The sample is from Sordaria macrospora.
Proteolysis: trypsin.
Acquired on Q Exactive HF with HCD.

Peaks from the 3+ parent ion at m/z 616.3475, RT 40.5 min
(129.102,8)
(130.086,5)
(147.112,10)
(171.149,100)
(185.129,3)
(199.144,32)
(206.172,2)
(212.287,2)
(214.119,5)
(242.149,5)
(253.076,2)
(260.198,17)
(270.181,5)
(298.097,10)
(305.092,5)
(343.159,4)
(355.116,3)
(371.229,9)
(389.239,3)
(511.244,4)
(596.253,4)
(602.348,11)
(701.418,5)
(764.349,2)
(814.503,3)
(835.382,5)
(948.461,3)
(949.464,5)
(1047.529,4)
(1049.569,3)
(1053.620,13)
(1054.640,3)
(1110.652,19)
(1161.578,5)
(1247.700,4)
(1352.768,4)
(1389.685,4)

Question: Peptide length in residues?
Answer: 18 residues.

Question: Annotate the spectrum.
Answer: 147.112: y1, 260.198: y2, 389.239: y3, 602.348: y5, 701.418: y6, 814.503: y7, 1053.620: y10, 1110.652: y11, 1247.700: y12, 199.144: b2, 270.181: b3, 129.102: y1-H2O, 130.086: y1-NH3, 371.229: y3-H2O, 171.149: a2, 185.129: internal AL, 214.119: internal VN, 242.149: internal VAA, 298.097: internal C[Carbamidomethyl]H, 343.159: internal NVE, 355.116: internal C[Carbamidomethyl]HG

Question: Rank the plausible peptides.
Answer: VVAAVC[Carbamidomethyl]HGPAALVNVELK (almost certain)

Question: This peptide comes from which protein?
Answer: D-lactate dehydratase (SMACR_04729, A0A8S8ZJI7), residues 136 to 153.

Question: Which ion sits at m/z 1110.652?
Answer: What appears at m/z 1110.652 is y11, namely the last 11 residues (GPAALVNVELK), charge 1+.

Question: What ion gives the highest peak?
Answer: Peak at m/z 171.149, assigned a2: the first 2 residues (VV), charge 1+, minus CO.

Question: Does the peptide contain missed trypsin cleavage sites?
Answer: Count: 0.